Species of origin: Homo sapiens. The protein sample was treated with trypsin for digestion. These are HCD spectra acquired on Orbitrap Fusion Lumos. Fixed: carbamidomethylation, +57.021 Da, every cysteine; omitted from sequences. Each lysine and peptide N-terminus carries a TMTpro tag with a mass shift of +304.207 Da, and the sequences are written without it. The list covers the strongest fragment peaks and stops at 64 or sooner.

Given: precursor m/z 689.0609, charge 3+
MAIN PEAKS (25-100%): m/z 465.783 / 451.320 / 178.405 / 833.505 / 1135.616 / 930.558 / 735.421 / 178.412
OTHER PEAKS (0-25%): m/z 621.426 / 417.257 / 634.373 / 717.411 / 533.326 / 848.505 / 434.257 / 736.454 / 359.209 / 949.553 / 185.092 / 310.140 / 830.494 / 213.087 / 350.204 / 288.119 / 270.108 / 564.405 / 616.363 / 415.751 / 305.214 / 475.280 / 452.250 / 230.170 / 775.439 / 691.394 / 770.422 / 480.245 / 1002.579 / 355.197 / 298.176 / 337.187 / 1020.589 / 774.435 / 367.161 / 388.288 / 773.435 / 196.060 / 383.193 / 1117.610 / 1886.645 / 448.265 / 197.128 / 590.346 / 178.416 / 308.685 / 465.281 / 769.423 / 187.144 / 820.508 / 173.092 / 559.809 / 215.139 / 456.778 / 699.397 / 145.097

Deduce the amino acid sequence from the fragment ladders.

The 3+ precursor at m/z 689.0609 corresponds to a neutral mass of 2064.161 Da.

Start at 19.018 (water plus a proton) and follow the y series from the C-terminus:
y1 451.320: +432.302 = K(+304.21)
y2 564.405: +113.085 = L/I
y3 621.426: +57.021 = G
y4 736.454: +115.028 = D
y5 833.505: +97.051 = P
y6 930.558: +97.053 = P
Gap from the last y ion to MH+: 1134.61 = a gap that this step does not resolve

Here is the b series, read from the N-terminus and starting from a proton (1.007):
b1 434.257: +433.250 = E with the terminal +304.21
b2 533.326: +99.069 = V
b3 634.373: +101.047 = T
b4 735.421: +101.048 = T
b5 848.505: +113.084 = L/I
b6 949.553: +101.048 = T
b7 1020.589: +71.036 = A
b8 1135.616: +115.027 = D

So the match is EVTTLTADPPDGIK, and its mass works out to 2064.160 Da. The ladders do not distinguish L from I.

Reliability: 0.99
Ions assigned: 145.097 internal-TA-CO | 173.092 internal-TA | 185.092 internal-DP-CO | 187.144 internal-TL-CO | 197.128 internal-TL-H2O | 213.087 internal-DP | 215.139 internal-TL | 270.108 internal-PDG | 288.119 internal-TAD | 305.214 intact tag | 310.140 internal-DPP | 367.161 internal-PPDG | 383.193 internal-PDGI | 417.257 y5(2+) | 434.257 b1 | 451.320 y1 | 456.778 y6-H2O(2+) | 465.783 y6(2+) | 480.245 internal-PPDGI | 533.326 b2 | 564.405 y2 | 616.363 b3-H2O | 621.426 y3 | 634.373 b3 | 717.411 b4-H2O | 735.421 b4 | 736.454 y4 | 820.508 a5 | 830.494 b5-H2O | 833.505 y5 | 848.505 b5 | 930.558 y6 | 949.553 b6 | 1002.579 b7-H2O | 1020.589 b7 | 1117.610 b8-H2O | 1135.616 b8